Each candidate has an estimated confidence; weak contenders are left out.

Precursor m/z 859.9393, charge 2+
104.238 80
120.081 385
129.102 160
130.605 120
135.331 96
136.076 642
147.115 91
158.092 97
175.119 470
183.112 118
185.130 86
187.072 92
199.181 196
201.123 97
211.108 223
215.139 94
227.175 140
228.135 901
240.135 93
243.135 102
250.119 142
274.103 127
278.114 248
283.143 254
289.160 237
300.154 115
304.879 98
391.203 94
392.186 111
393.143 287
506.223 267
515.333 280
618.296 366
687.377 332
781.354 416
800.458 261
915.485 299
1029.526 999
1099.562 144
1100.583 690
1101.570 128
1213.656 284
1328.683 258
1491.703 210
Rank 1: INYDLANDLGN[Deamidated]LLNR
Confidence: probable
Modifications: deamidation on N11
Chemical formula: C74H119N21O26
Calculated mass: 1717.8635 Da
Share of listed intensity explained: 69%
Bond coverage: 11 of 14
Protein: Methionine--tRNA ligase (metG, P37465)
Location: 359-373
Organism: Bacillus subtilis
Measured neutral mass: 1717.864 Da
Order taken from the database: I1-N2, G10-N11
Fragment annotation:
* 136.076 = Y immonium
* 158.092 = y1-NH3
* 175.119 = y1
* 185.130 = internal LA
* 199.181 = internal LL-CO
* 211.108 = b2-NH3
* 227.175 = internal LL
* 228.135 = b2
* 250.119 = internal NY-CO
* 278.114 = internal NY
* 289.160 = y2
* 300.154 = internal DLA
* 391.203 = b3
* 393.143 = internal NYD
* 506.223 = b4
* 515.333 = y4
* 687.377 = y6
* 800.458 = y7
* 915.485 = y8
* 1029.526 = y9
* 1100.583 = y10
* 1213.656 = y11
* 1328.683 = y12

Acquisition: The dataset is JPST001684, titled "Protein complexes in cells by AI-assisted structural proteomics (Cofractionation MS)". The sample was taken from Bacillus subtilis subsp. subtilis str. 168. Experimental condition: strain: 168. The protein sample was treated with trypsin for digestion. Measured on Q Exactive.